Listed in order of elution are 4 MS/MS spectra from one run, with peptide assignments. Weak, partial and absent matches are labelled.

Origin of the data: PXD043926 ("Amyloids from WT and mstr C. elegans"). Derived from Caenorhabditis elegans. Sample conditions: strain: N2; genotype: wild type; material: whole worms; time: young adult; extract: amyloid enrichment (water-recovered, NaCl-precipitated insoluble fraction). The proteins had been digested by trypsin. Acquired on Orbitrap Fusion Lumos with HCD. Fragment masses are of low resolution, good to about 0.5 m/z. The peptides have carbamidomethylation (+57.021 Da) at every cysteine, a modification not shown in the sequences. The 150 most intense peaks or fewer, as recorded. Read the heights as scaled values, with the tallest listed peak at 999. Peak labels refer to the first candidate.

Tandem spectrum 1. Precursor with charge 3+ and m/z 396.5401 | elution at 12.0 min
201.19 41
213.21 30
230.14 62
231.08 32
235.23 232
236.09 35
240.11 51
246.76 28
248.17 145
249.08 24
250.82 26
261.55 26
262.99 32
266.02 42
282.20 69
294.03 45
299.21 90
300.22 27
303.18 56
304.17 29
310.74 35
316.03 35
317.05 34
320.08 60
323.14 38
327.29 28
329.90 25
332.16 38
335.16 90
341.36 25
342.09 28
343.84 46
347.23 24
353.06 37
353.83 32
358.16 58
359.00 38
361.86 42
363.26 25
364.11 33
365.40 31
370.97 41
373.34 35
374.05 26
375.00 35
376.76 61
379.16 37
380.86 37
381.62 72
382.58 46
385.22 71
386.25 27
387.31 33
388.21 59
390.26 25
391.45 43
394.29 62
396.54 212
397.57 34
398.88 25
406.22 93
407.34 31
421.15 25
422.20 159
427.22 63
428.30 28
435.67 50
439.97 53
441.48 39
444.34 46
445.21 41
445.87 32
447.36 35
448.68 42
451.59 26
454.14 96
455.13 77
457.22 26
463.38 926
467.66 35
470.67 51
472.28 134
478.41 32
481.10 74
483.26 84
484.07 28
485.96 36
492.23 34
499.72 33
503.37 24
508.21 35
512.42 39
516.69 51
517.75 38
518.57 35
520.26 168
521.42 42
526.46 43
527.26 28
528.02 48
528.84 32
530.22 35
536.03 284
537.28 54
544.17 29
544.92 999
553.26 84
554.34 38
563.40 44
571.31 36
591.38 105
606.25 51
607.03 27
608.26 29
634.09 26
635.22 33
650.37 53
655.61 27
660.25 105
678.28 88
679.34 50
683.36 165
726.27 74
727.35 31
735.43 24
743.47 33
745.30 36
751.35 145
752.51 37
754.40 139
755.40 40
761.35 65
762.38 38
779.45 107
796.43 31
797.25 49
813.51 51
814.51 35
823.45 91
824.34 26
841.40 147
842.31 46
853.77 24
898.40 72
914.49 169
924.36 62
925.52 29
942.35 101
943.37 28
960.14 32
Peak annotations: 248.17 y2 +TK, 335.16 y3 +S, 406.22 y4 +A, 606.25 y6 +AE, 463.38 y8++ +YR, 544.92 y9++ +Y, 235.23 a2, 407.34 y4 iso1
Proposed peptide: VYYRAEASTK (confidence 0.98)

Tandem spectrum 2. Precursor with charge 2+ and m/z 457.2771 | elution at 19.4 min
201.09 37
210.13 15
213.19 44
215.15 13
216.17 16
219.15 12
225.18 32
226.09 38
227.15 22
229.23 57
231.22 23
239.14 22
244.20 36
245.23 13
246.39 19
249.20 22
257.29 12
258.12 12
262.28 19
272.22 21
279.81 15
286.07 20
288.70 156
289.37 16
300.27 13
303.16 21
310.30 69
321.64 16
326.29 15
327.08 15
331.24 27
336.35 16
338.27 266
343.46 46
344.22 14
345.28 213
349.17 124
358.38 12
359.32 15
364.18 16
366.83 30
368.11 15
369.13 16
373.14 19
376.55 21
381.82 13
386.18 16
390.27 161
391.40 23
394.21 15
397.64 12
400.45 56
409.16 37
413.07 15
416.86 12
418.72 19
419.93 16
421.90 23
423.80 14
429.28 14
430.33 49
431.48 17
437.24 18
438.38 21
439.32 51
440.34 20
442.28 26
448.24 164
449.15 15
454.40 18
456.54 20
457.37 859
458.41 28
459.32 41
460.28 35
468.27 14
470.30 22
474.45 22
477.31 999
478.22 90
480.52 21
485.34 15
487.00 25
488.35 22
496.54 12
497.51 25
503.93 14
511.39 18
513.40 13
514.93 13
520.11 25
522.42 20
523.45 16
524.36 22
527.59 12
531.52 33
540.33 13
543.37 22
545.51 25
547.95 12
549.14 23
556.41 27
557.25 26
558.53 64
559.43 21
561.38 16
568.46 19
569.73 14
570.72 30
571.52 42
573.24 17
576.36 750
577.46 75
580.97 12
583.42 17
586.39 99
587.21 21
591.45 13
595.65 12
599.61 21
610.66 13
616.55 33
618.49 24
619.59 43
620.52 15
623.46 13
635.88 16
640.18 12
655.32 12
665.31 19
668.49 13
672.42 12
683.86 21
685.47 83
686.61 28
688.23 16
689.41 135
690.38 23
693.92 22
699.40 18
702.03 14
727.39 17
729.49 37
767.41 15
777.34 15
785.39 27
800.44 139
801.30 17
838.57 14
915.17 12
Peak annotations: 303.16 y2 +RK, 390.27 y3 +S, 477.31 y4 +S, 576.36 y5 +V, 288.70 y5++, 689.41 y6 +I, 345.28 y6++, 225.18 b2 +[Gln->pyro-Glu]-QI, 338.27 b3 +I, 524.36 b5 +VS, 459.32 y4-H2O, 310.30 a3, 448.24 p-H2O++, 391.40 y3 iso1, 478.22 y4 iso1, 577.46 y5 iso1, 690.38 y6 iso1
Proposed peptide: [Gln->pyro-Glu]-QIIVSSRK (confidence 0.85)

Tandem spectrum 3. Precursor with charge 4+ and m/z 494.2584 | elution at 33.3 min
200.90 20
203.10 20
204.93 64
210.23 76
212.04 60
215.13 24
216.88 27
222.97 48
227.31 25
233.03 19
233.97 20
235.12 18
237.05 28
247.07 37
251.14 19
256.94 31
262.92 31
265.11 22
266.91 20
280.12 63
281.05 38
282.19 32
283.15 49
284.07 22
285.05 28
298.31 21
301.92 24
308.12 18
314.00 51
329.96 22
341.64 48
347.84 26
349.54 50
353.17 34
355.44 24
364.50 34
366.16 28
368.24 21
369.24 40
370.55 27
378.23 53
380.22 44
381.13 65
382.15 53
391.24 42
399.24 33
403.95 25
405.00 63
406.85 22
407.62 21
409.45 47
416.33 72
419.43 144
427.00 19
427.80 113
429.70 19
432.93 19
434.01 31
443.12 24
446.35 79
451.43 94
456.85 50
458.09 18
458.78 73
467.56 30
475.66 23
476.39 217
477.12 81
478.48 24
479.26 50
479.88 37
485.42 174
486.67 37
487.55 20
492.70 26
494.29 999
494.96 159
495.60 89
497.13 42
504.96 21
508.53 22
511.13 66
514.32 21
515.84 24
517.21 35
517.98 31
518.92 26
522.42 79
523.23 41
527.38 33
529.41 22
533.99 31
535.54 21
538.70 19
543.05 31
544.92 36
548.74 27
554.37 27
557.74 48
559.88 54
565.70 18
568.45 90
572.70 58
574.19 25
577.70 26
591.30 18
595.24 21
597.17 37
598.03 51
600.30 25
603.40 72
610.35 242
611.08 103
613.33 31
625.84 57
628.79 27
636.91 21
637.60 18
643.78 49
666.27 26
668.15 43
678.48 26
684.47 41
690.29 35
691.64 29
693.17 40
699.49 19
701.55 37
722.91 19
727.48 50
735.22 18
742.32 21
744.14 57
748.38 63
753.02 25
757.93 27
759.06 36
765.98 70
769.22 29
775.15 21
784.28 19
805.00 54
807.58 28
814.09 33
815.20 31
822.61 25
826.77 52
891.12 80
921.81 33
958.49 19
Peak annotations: no assignments
Proposed peptide: no confident match

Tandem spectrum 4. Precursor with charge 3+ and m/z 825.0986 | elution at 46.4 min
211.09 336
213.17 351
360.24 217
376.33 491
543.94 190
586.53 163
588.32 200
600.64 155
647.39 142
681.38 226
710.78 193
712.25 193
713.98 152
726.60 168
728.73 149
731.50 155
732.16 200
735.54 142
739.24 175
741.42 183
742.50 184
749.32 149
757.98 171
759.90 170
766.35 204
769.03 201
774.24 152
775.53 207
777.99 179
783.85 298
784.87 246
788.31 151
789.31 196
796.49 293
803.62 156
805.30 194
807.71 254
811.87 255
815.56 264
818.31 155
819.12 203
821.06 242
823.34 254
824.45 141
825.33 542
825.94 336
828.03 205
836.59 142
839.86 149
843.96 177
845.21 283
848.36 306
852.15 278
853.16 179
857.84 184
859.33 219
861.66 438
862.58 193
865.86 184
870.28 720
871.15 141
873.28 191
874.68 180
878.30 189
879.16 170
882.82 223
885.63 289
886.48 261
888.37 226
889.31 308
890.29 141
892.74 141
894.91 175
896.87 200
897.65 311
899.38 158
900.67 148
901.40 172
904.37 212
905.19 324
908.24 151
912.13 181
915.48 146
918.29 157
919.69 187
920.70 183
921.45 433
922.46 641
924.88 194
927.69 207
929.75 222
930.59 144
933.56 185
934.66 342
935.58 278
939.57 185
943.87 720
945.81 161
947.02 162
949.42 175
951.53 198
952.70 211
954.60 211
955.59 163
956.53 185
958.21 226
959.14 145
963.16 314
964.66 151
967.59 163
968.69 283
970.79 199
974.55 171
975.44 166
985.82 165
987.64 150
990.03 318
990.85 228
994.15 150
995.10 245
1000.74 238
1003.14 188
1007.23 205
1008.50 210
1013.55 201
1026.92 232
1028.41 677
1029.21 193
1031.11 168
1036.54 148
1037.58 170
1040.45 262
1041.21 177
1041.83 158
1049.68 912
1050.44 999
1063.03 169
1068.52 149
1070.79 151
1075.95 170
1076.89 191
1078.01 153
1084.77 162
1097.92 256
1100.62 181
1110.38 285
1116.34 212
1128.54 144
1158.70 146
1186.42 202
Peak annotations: no assignments
Proposed peptide: not identified